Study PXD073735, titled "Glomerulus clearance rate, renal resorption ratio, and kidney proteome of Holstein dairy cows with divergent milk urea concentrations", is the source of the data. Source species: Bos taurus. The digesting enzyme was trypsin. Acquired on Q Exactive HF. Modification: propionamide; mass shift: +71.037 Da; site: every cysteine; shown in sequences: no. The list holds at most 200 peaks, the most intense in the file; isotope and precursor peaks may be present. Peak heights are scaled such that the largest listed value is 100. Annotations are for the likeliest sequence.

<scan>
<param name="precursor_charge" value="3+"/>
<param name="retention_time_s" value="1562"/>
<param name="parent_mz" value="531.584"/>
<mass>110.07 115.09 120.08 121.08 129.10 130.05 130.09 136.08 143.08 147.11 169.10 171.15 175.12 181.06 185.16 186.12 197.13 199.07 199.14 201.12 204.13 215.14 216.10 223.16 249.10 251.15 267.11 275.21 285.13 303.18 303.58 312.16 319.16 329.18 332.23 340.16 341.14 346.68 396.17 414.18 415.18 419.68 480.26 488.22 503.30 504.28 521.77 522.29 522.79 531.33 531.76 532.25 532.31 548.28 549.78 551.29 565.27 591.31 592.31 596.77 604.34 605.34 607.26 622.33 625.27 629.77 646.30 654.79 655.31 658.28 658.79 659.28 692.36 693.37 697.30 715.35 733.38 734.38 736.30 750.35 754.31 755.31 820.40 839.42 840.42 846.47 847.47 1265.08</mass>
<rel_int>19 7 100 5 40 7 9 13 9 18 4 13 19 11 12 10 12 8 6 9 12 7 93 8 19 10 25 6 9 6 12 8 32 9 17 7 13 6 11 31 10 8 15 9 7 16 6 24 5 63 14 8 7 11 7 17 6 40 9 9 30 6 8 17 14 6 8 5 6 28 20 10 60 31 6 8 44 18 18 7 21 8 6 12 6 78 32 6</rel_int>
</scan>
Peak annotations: 147.11 -> y1 +K; 275.21 -> y2 +K; 332.23 -> y3 +G; 504.28 -> y5 +GD; 591.31 -> y6 +S; 692.36 -> y7 +T; 346.68 -> y7^2; 839.42 -> y8 +F; 267.11 -> b2 +EH; 414.18 -> b3 +F; 625.27 -> b5 +PN; 754.31 -> b6 +E; 129.10 -> y1-18; 130.09 -> y1-17; 655.31 -> y12-17^2; 249.10 -> b2-18; 396.17 -> b3-18; 607.26 -> b5-18; 736.30 -> b6-18; 341.14 -> int. PNE; 110.07 -> immonium H; 120.08 -> immonium F; 121.08 -> immonium F isotope; 415.18 -> b3 isotope; 592.31 -> y6 isotope; 693.37 -> y7 isotope; 755.31 -> b6 isotope; 840.42 -> y8 isotope
Proposed peptides:
* EHFPNEFTSGDGKK (0.99)
Calculated mass: 1591.7267 Da; Intensity explained: 39%; Taxon: Bos taurus; Residues the ladder does not order: E1-H2, P4-N5, G10-D11
Probably co-isolated: SQLETSLQR, 2+, precursor 531.28. Ions: 175.12 -> y1; 216.10 -> b2; 303.18 -> y2; 329.18 -> b3; 503.30 -> y4; 604.34 -> y5; 733.38 -> y6; 846.47 -> y7